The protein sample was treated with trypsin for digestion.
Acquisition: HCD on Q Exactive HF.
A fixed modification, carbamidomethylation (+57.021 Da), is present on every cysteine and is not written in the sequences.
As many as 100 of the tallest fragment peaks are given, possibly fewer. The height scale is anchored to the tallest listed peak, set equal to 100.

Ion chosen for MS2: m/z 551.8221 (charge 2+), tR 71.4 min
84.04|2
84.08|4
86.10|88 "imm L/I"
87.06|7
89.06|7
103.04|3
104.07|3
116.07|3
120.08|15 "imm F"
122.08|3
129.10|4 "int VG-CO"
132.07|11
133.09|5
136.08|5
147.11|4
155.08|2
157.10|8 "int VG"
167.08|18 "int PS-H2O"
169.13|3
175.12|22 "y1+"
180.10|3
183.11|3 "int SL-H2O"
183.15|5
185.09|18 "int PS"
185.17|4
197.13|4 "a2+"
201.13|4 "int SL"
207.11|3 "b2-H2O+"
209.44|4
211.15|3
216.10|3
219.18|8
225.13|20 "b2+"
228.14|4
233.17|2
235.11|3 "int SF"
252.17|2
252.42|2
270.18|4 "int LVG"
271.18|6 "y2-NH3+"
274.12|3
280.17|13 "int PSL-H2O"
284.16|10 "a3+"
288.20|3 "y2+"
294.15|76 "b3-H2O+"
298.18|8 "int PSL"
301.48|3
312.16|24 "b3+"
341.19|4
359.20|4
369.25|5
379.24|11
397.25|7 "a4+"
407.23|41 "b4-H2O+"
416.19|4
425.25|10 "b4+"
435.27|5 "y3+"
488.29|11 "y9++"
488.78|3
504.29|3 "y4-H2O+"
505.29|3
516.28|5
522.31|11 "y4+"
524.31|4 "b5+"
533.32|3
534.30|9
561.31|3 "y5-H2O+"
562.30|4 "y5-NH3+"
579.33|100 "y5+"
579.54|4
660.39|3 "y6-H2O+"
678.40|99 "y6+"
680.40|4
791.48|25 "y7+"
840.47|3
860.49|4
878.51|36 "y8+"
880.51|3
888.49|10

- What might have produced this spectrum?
  (fo)-VPSLVGSFIR, probability 90%

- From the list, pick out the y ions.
  y1, y2, y3, y4, y5, y6, y7, y8 and y9.

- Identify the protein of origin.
  Glutathione S-transferase omega-1 (GSTO1, P78417), residues 123 to 132.

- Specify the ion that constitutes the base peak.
  The peak at m/z 579.33 is the ion y5+, which here means the last 5 residues (GSFIR), charge 1+.

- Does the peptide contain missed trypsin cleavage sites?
  No site was missed.